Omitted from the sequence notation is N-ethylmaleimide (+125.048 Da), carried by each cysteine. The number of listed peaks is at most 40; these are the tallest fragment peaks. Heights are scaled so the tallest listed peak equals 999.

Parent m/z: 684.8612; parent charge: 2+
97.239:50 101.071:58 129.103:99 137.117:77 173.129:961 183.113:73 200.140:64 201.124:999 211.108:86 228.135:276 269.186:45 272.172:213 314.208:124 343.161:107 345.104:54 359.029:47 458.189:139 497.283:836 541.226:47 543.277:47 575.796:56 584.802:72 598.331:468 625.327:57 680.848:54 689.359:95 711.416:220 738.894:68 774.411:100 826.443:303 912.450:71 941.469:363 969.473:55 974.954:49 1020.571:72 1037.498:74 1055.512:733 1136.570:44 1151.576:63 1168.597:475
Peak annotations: 101.071 is imm Q; 173.129 is a2; 183.113 is b2-H2O; 200.140 is internal IN-CO; 201.124 is b2; 228.135 is internal IN; 272.172 is y2; 314.208 is b3; 343.161 is internal IND; 345.104 is internal NDD; 458.189 is internal INDD; 497.283 is y4; 543.277 is b5; 575.796 is y10-H2O^2+; 584.802 is y10^2+; 598.331 is y5; 625.327 is y11-H2O^2+; 711.416 is y6; 826.443 is y7; 941.469 is y8; 1037.498 is y9-H2O; 1055.512 is y9; 1151.576 is y10-NH3; 1168.597 is y10
Best hit: TVINDDLTPQPR
Posterior probability: 0.99
Alternatives: none found
Modifications: none | Formula: C58H97N17O21 | Precursor mass error: +2.4 ppm | Intensity explained: 87% | Cleavages seen: 8 of 11 | Protein: Nucleosomal histone kinase 1 (ball, Q7KRY6) | Measured neutral mass: 1367.708 Da | Residues the ladder does not order: T1-V2, P9-Q10, P11-R12

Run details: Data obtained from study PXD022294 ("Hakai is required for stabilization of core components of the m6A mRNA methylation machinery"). The material is from Drosophila melanogaster. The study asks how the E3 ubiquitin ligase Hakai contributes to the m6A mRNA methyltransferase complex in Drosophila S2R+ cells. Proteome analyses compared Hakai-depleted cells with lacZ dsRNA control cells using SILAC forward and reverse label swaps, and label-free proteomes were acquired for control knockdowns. The peptides result from digestion with trypsin. The spectra come from Q Exactive Plus, and fragmentation was by HCD.